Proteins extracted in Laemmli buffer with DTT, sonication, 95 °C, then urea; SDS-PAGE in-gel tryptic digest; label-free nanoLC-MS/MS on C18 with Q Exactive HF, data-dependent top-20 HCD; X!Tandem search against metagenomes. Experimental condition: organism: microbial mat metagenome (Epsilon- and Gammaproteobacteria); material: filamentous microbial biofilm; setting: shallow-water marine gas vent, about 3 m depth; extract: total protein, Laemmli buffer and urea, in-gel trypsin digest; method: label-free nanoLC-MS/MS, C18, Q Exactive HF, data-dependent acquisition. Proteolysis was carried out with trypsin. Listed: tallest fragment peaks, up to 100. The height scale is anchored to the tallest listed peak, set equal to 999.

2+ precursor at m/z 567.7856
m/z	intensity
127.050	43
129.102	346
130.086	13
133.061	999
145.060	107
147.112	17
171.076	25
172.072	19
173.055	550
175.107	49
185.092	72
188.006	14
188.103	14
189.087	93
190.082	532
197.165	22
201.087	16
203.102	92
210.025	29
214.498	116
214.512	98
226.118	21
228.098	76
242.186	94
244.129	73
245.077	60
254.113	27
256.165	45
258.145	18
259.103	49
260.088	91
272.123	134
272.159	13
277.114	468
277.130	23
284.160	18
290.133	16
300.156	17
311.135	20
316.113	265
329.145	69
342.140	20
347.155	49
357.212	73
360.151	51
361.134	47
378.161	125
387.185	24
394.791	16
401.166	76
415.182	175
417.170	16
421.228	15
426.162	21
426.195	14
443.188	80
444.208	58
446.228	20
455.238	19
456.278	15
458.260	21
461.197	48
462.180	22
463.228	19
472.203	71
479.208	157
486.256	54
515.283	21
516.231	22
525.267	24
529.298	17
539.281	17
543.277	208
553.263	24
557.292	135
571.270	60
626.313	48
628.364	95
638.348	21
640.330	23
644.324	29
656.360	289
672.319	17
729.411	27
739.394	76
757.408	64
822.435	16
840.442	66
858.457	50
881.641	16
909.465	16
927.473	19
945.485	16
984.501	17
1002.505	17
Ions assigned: y1+ +N 133.061; y2+ +G 190.082; y3+ +S 277.114; y4+ +T 378.161; y5+ +T 479.208; b2+ +IK 242.186; b3+ +D 357.212; b4+ +E 486.256; b5+ +A 557.292; b6+ +V 656.360; b7+ +T 757.408; b8+ +T 858.457; b9+ +S 945.485; b10+ +G 1002.505; y2-H2O+ 172.072; y2-NH3+ 173.055; y3-H2O+ 259.103; y3-NH3+ 260.088; y4-H2O+ 360.151; y4-NH3+ 361.134; y5-H2O+ 461.197; y5-NH3+ 462.180; b5-H2O+ 539.281; b6-H2O+ 638.348; b7-H2O+ 739.394; b8-H2O+ 840.442; b9-H2O+ 927.473; b10-H2O+ 984.501; a4+ 458.260; a5+ 529.298; a6+ 628.364; a7+ 729.411; internal SG-H2O 127.050; internal SG 145.060; internal TS-H2O 171.076; internal TT-CO 175.107; internal TT-H2O 185.092; internal TS 189.087; internal EA 201.087; internal TT 203.102; internal KD 244.129; internal DE 245.077; internal TTS-H2O 272.123; internal AVT 272.159; internal TTS 290.133; internal EAV 300.156; internal DEA 316.113; internal TTSG 347.155; internal DEAV 415.182; internal KDEA 444.208
Proposed peptide: IKDEAVTTSGN
Certainty: secure, 99%
Alternative assignments: -
Theoretical neutral mass: 1133.5564 Da
Explained intensity: 75%
Cleavages seen: 9 of 10
Stretches of unproven order: I1-K2